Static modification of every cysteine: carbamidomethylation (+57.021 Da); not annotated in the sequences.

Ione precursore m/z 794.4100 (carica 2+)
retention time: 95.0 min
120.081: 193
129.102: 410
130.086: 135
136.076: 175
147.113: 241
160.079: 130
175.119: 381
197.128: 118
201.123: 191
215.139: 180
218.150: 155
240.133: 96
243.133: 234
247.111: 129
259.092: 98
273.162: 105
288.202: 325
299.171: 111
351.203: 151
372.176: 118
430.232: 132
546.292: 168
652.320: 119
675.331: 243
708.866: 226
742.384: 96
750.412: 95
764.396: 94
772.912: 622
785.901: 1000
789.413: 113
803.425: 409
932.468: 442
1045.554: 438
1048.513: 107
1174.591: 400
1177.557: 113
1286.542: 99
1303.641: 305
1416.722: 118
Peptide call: (carb)-KLEELEKEEELR (confidence 0.99)
Modifications: carbamylation on the N-terminus; Formula: C67H114N18O26; Mass error: -6.1 ppm; Backbone bonds with an ion: 10 of 11; From protein: GTP-binding protein 4 (GTPBP4, Q9BZE4)
Labelled peaks:
m/z 175.119: y1
m/z 215.139: LE-CO internal
m/z 243.133: LE internal
m/z 259.092: EE internal
m/z 288.202: y2
m/z 372.176: LEE internal
m/z 546.292: y4
m/z 652.320: y10 2+
m/z 675.331: y5
m/z 708.866: y11 2+
m/z 785.901: p-NH3 2+
m/z 803.425: y6
m/z 932.468: y7
m/z 1045.554: y8
m/z 1174.591: y9
m/z 1303.641: y10
m/z 1416.722: y11

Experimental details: Sample origin: Homo sapiens. Experimental condition: run type: fraction series; strain: HEK293; material: cells; dose: 250 µg peptide; fraction: 02. Proteins were digested with trypsin. For these spectra the fragmentation method was HCD.